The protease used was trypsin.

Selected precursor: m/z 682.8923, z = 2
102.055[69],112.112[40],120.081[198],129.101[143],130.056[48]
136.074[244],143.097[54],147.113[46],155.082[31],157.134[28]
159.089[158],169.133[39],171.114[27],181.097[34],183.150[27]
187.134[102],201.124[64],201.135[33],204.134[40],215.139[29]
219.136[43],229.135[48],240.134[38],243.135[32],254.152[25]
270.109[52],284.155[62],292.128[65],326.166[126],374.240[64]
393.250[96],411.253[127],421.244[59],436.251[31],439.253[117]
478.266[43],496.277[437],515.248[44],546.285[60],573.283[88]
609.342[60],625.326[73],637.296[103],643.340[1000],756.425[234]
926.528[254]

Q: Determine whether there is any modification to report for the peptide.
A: Yes. Modification list: cyclisation to pyroglutamate on the N-terminus.

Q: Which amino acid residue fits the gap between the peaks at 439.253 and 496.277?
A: The difference is 57.024, which corresponds to glycine (G), residue mass 57.021.

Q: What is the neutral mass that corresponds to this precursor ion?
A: M = (m/z − 1.00728) × 2 = 1363.770 Da.

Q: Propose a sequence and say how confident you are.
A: [-17.0265]-QLTIGLIPGDGIGK
Estimated confidence: 99%

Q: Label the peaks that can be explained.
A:
- 129.10: y1-H2O
- 147.11: y1
- 155.08: internal PG
- 171.11: internal IG
- 204.13: y2
- 215.14: internal LT
- 270.11: internal PGD
- 374.24: y4
- 421.24: b4-H2O
- 439.25: b4
- 478.27: b5-H2O
- 496.28: b5
- 546.29: y6
- 625.33: y7-H2O
- 643.34: y7
- 756.43: y8
- 926.53: y10

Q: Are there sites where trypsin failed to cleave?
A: No site was missed.

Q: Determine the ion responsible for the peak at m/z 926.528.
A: What appears at m/z 926.528 is y10, namely the last 10 residues (GLIPGDGIGK), charge 1+.